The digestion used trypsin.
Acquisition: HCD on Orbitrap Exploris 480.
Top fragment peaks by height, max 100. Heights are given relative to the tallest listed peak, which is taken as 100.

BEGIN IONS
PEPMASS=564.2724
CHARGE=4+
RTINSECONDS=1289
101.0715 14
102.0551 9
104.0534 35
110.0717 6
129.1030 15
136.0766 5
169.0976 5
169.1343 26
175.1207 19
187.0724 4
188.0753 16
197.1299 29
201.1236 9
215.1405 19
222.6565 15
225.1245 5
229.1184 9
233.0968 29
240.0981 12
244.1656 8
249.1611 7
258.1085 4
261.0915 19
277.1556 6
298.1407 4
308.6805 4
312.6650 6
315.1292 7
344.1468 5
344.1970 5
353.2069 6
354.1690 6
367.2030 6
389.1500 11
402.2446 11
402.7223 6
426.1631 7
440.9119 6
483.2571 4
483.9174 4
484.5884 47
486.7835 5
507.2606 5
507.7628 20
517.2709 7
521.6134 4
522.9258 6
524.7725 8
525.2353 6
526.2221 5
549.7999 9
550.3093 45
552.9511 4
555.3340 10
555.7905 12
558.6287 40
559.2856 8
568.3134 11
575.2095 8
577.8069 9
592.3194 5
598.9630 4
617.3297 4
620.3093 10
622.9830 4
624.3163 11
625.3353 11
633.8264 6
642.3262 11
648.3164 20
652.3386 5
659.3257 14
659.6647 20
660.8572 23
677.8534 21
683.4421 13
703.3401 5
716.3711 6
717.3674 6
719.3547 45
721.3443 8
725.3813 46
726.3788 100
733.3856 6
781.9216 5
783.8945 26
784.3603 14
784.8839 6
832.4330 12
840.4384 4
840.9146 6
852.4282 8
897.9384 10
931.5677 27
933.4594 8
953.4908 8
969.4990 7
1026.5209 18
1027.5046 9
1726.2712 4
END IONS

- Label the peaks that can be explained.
  175.1207: y_1
402.2446: y_3
517.2709: y_4
648.3164: y_5
719.3547: y_6
832.4330: y_7
969.4990: y_8
1026.5209: y_9
577.8069: y_10²⁺
642.3262: y_11²⁺
677.8534: y_12²⁺
726.3788: y_13²⁺
484.5884: y_13³⁺
783.8945: y_14²⁺
522.9258: y_14³⁺
840.4384: y_15²⁺
897.9384: y_16²⁺
598.9630: y_16³⁺
933.4594: y_17²⁺
261.0915: b_2
389.1500: b_3
575.2095: b_5
633.8264: y_11-NH3²⁺
717.3674: y_13-H2O²⁺
233.0968: a_2
298.1407: internal PAE
315.1292: internal QAD
344.1468: internal DLD
483.2571: internal PAEKG
101.0715: Q immonium
102.0551: E immonium
104.0534: M immonium
110.0717: H immonium

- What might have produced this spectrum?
  MEQADLDPAEKGHIAMDNIR
Match probability: 99%

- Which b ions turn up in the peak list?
  b2, b3 and b5.

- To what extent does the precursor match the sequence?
  The expected m/z is 564.2702, making the error +3.9 ppm.